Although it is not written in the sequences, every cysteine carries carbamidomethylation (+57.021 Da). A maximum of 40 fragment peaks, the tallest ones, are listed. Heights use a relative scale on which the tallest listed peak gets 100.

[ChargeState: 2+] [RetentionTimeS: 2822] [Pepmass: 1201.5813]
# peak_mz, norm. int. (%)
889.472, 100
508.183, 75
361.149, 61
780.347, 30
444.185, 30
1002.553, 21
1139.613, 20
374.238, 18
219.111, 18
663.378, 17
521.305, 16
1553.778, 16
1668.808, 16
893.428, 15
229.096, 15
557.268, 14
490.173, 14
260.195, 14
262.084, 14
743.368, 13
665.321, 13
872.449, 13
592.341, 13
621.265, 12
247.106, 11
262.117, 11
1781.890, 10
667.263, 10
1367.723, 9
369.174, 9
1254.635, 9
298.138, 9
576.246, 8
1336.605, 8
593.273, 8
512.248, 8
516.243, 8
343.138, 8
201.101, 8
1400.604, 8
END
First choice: [+42.0106]-GFNM[+15.9949]IIDGELDHLPEAAFNLK
ID confidence: 90%
Monoisotopic mass: 2401.1624 Da; Mass error: -6.0 ppm; Share of listed intensity explained: 86%; Backbone bonds with an ion: 16 of 20; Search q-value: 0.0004; Protein match: ATP synthase subunit beta (atpD, A5FLS1); Protein positions: 466-486; Observed mass: 2401.148 Da
Marked peaks:
- 219.111: a2
- 229.096: b2-H2O
- 247.106: b2
- 260.195: y2
- 262.084: int NM[+15.9949]
- 262.117: int FN
- 298.138: int PEA
- 343.138: b3-H2O
- 361.149: b3
- 369.174: int PEAA
- 374.238: y3
- 444.185: b4-CH4SO
- 490.173: b4-H2O
- 508.183: b4
- 516.243: int PEAAF
- 521.305: y4
- 557.268: b5-CH4SO
- 592.341: y5
- 593.273: a5
- 621.265: b5
- 663.378: y6
- 872.449: y8-NH3
- 889.472: y8
- 1002.553: y9
- 1139.613: y10
- 1254.635: y11
- 1336.605: b12-CH4SO
- 1367.723: y12
- 1400.604: b12
- 1553.778: y14
- 1668.808: y15
- 1781.890: y16

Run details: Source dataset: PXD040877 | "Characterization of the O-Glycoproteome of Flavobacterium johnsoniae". The sample is from Flavobacterium johnsoniae UW101. Conditions of this sample: strain: UW101; material: soluble fraction; extract: SDS-PAGE gel bands, trypsin digest. The sample was digested using trypsin. Tandem mass spectra were obtained on Orbitrap Fusion Lumos.